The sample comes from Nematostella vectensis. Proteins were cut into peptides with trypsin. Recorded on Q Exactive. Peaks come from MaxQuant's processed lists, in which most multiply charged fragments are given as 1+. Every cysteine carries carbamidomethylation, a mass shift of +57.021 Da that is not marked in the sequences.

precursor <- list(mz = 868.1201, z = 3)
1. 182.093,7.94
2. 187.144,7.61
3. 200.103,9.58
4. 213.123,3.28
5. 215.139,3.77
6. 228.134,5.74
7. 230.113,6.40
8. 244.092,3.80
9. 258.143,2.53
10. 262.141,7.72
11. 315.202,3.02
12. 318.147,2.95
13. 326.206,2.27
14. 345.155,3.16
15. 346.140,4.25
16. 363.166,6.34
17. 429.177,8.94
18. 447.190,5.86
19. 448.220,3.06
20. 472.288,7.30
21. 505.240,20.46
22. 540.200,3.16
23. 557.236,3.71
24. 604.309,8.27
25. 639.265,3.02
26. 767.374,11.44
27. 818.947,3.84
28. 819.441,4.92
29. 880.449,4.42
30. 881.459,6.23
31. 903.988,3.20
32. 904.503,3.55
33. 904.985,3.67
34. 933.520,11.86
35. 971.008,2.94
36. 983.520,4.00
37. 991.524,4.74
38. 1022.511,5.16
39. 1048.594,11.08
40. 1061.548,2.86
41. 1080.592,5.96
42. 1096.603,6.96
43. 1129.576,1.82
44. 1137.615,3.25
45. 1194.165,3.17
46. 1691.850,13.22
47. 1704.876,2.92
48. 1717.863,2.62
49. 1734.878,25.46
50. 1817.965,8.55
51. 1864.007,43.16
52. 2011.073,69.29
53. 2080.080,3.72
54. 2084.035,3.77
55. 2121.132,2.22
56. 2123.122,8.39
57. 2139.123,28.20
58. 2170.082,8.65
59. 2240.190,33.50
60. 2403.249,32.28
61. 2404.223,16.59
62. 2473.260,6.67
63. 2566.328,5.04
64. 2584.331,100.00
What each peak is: 262.141: y2, 448.220: y3, 505.240: y4, 604.309: y5, 767.374: y6, 880.449: y7, 818.947: y14(2+), 903.988: y16(2+), 1864.007: y17, 2011.073: y18, 2139.123: y19, 2240.190: y20, 2403.249: y21, 200.103: b2, 363.166: b3, 2121.132: y19-H2O, 1061.548: y19-NH3(2+), 182.093: b2-H2O, 345.155: b3-H2O, 346.140: b3-NH3, 447.190: b4-NH3, 1704.876: b16-H2O, 1817.965: b17-H2O, 991.524: b18-NH3(2+), 2080.080: b19-H2O, 228.134: internal GGL, 230.113: internal TQ
Peptide: QAYTQFGGLRPFGVSILYVGWDK, 99%
Elemental formula: C124H180N30O32
Error: +0.2 ppm
Matched intensity: 52%
Species: Nematostella vectensis
Neutral mass: 2601.338 Da
Order not shown by the fragments: Q1-A2, G8-L9, R10-I16, D22-K23